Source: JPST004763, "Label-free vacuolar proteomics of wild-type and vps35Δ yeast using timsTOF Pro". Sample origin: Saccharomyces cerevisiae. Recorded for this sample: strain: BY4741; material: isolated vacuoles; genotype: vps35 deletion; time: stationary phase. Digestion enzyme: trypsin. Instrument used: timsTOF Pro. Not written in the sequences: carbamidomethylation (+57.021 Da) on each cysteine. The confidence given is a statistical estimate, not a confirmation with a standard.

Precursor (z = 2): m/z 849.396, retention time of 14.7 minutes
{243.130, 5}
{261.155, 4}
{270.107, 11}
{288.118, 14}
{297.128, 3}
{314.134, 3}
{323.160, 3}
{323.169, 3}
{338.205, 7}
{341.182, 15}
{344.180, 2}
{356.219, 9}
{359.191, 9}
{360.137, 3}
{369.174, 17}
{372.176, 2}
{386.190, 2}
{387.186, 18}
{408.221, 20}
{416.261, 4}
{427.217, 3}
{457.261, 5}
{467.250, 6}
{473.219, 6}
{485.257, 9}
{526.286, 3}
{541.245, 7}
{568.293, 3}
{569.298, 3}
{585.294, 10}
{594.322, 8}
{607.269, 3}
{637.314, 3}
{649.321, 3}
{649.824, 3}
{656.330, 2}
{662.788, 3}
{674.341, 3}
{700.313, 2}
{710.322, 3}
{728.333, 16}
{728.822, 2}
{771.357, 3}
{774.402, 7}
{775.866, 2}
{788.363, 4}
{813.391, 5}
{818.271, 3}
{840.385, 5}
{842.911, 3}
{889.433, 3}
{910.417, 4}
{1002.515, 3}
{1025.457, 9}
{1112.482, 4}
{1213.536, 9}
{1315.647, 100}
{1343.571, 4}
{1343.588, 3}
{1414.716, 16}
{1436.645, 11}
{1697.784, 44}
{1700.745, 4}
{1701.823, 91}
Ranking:
  ELIETSDSDNSVFNK	high
Mods: none
Chemical formula: C71H112N18O30
Theoretical neutral mass: 1696.7792 Da
Matched intensity: 30%
Bonds covered: 9 of 14
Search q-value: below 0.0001
Source protein: Nucleoporin NUP170 (NUP170, P38181)
Position in protein: 1432-1446
Taxon: Saccharomyces cerevisiae
Measured neutral mass: 1696.777 Da
Order not fixed by the main ion series: E1-L2, S8-N10, S11-V12, N14-K15
Ions assigned:
* 1697.784 = precursor
* 408.221 = y3
* 728.333 = y13^2
* 1213.536 = y11
* 1025.457 = y9
* 356.219 = b3
* 485.257 = b4
* 594.322 = y5
* 338.205 = b3-H2O
* 467.250 = b4-H2O
* 840.385 = precursor-H2O^2
* 457.261 = a4
* 243.130 = b2
* 788.363 = b7
* 910.417 = y8
* 261.155 = y2
* 1112.482 = y10
* 607.269 = y11^2
* 568.293 = b5-H2O
* 662.788 = y12-H2O^2
* 775.866 = y14-H2O^2
* 344.180 = int IET